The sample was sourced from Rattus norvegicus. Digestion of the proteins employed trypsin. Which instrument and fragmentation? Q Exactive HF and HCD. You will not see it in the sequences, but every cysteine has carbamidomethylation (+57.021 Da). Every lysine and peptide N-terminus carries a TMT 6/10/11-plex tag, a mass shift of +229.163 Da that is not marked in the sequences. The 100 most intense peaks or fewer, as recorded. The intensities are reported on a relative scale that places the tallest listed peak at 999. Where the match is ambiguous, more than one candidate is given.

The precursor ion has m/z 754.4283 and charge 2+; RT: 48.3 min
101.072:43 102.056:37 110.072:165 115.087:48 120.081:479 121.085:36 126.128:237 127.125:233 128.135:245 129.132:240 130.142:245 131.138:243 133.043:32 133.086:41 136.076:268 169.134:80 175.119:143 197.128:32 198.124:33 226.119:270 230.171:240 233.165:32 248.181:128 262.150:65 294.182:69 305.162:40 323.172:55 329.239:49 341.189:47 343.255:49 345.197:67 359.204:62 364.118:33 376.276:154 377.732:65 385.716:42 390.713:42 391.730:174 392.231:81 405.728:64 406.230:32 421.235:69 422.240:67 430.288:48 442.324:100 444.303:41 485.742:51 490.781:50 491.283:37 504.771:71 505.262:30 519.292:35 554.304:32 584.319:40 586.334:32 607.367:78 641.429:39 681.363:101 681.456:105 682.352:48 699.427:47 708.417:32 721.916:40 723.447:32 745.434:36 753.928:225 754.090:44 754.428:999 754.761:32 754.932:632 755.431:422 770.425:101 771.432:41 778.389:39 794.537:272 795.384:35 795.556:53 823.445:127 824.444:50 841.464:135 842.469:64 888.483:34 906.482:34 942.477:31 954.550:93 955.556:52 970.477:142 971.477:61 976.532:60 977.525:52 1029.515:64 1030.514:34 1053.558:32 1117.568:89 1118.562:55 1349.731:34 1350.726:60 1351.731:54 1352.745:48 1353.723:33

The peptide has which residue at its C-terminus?
Arginine, written R.

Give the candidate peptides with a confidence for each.
DQLLYNPLFR 0.99

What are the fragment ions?
- precursor²⁺, 754.43
- precursor²⁺+i, 754.93
- immonium F, 120.08
- precursor²⁺+2i, 755.43
- immonium Y, 136.08
- reporter, 130.14
- reporter, 128.14
- reporter, 131.14
- tag ion, 230.17
- reporter, 129.13
- reporter, 126.13
- reporter, 127.13
- y1, 175.12
- b1, 345.20
- b6, 976.53
- b4, 699.43
- immonium Q, 101.07
- y2-NH3, 305.16
- precursor-H2O²⁺, 745.43
- immonium F+i, 121.09
- b3, 586.33
Probable co-eluting peptide: SLPAGDALYLSFNPPQPSR (3+, m/z 753.74): y2 262.15, y3 359.20, b2 430.29, y5 584.32, b6 770.43, b7 841.46, y8 942.48, b8 954.55, y9 1029.52